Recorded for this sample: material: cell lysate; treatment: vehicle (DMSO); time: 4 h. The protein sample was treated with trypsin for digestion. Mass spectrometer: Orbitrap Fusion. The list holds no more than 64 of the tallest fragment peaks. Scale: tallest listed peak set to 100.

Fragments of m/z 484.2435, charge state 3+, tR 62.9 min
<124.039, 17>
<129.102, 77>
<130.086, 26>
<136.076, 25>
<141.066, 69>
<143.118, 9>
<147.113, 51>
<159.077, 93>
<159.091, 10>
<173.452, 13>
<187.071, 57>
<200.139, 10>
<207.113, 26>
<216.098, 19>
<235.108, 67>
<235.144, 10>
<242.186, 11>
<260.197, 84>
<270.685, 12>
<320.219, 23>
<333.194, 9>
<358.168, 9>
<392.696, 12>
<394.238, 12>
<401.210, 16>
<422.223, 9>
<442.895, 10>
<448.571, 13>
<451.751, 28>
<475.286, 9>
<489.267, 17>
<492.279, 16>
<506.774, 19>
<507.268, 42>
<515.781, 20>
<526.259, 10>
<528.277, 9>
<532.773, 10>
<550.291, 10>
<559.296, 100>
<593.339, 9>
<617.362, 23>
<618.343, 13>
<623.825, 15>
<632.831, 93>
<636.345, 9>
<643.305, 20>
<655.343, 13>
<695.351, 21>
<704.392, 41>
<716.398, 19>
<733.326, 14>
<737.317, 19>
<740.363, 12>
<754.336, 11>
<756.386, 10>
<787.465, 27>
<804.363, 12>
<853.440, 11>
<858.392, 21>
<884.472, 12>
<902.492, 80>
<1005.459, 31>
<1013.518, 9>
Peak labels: 129.102 = y(1)-H2O, 130.086 = y(1)-NH3, 147.113 = y(1), 159.077 = a(2), 187.071 = b(2), 207.113 = int FS-CO, 216.098 = int SQ, 235.108 = int FS, 242.186 = y(2)-H2O, 260.197 = y(2), 394.238 = y(7)++, 422.223 = y(11)+++, 451.751 = y(8)++, 489.267 = y(4), 506.774 = y(9)-H2O++, 507.268 = y(9)-NH3++, 515.781 = y(9)++, 550.291 = y(10)-H2O++, 559.296 = y(10)++, 617.362 = y(5), 623.825 = y(11)-H2O++, 632.831 = y(11)++, 787.465 = y(7), 902.492 = y(8), 1013.518 = y(9)-NH3
Plausible peptides:
* GEFSQN[+0.9840]GIKNDLK - 0.99
Elemental formula: C62H99N17O23
Monoisotopic mass: 1449.7100 Da
Matched intensity: 62%
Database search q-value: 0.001